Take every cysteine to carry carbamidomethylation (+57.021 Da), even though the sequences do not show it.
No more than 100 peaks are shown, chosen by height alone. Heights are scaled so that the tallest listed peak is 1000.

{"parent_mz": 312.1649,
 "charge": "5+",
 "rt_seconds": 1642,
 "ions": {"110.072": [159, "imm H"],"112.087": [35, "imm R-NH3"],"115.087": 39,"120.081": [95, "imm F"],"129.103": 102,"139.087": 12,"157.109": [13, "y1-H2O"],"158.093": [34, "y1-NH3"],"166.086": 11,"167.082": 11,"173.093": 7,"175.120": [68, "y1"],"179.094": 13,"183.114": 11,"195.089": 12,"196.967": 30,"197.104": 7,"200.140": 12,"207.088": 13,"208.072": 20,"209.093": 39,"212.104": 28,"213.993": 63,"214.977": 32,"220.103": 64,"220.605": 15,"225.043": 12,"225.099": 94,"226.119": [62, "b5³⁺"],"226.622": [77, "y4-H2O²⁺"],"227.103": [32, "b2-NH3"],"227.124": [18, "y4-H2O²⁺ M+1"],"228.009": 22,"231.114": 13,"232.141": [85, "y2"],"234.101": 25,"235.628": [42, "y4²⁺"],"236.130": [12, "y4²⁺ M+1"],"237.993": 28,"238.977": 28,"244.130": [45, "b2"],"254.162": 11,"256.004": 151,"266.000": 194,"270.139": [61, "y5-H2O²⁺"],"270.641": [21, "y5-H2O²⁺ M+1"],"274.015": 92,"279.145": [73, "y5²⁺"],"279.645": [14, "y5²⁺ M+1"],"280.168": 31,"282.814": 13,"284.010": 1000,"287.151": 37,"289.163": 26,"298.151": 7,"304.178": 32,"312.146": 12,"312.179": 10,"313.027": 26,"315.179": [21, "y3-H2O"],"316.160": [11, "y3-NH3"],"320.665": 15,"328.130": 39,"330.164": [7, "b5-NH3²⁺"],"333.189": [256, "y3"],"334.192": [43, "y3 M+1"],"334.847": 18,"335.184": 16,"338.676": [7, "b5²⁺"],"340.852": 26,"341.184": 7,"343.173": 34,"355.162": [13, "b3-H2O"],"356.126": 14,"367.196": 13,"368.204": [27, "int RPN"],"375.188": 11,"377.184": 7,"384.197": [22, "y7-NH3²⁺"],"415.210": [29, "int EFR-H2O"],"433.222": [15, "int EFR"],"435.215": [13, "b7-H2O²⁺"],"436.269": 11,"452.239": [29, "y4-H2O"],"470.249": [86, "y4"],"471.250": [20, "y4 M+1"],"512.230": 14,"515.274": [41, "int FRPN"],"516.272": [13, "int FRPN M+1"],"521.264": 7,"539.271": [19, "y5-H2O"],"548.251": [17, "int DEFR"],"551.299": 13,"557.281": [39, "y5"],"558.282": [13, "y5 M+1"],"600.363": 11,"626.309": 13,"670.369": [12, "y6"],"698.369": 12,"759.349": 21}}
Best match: KDEFRPNLSHTGR (confidence 99%)
Mods: none
Molecular formula: C66H105N23O21
Theoretical neutral mass: 1555.7855 Da
Order not fixed by the main ion series: K1-D2, E3-R5, P6-N7

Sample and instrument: This one is from Homo sapiens. Fragmentation used: HCD.